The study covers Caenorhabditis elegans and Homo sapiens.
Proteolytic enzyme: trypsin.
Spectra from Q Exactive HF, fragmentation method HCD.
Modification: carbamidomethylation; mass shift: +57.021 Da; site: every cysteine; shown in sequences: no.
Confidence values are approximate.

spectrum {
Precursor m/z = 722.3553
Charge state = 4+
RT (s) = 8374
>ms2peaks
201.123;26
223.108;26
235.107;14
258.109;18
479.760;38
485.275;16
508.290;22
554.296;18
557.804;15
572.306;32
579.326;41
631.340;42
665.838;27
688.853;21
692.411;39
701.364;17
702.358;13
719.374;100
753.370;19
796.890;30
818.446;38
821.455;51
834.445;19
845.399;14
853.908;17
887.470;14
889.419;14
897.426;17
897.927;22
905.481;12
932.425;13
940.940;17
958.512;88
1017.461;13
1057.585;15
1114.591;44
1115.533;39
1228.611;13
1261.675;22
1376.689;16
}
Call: KQEVSFVSTSSNSEDFGVHEIASFVR - 0.99
Modifications: none
Molecular formula: C126H192N34O44
Calculated monoisotopic mass: 2885.3832 Da
Precursor mass error: +3.1 ppm
Observed mass: 2885.392 Da
What each peak is:
235.107: internal-SF
258.109: internal-QE
479.760: y8++
485.275: b4+
508.290: y4+
554.296: b5-H2O+
557.804: y10++
572.306: b5+
579.326: y5+
631.340: y11++
688.853: y12++
692.411: y6+
701.364: b6-H2O+
719.374: b6+
753.370: y13++
796.890: y14++
818.446: b7+
821.455: y7+
845.399: y15-NH3++
853.908: y15++
887.470: b8-H2O+
897.426: y16++
897.927: y16++ M+1
905.481: b8+
932.425: y17-NH3++
940.940: y17++
958.512: y8+
1057.585: y9+
1114.591: y10+
1261.675: y11+
1376.689: y12+